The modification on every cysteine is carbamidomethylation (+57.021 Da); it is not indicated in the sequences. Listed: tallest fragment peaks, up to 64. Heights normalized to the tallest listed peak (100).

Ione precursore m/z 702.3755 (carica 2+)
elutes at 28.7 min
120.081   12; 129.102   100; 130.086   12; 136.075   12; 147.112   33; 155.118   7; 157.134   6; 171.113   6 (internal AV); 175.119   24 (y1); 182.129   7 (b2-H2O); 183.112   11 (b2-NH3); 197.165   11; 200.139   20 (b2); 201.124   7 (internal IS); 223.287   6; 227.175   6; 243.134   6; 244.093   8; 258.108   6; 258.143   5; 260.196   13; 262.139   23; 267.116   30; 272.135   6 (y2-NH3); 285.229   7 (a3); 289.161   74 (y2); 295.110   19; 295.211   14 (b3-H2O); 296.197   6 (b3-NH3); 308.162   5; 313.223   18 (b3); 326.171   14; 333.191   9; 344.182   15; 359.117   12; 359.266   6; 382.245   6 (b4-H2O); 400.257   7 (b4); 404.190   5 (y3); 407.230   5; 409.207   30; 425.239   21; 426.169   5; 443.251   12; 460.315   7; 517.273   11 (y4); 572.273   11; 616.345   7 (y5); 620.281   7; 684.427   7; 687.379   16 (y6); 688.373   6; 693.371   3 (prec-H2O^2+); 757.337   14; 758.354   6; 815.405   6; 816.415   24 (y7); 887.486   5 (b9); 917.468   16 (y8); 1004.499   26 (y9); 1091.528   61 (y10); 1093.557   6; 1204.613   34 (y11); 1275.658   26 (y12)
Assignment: KAISSTEAVLN(+0.98)NR [confident]
Formula: C58H102N18O22
Calculated monoisotopic mass: 1402.7416 Da
Precursor mass error: -3.7 ppm
Explained intensity: 46%
Bonds covered: 12 of 12
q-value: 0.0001
Precursor neutral mass: 1402.736 Da
Residues whose order the peaks leave open: none

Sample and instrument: Organism: Mus musculus. Sample details: material: male germ cells; time: round spermatids; fraction: fraction 1. Proteins were proteolysed with trypsin. Instrument: Q Exactive HF, HCD.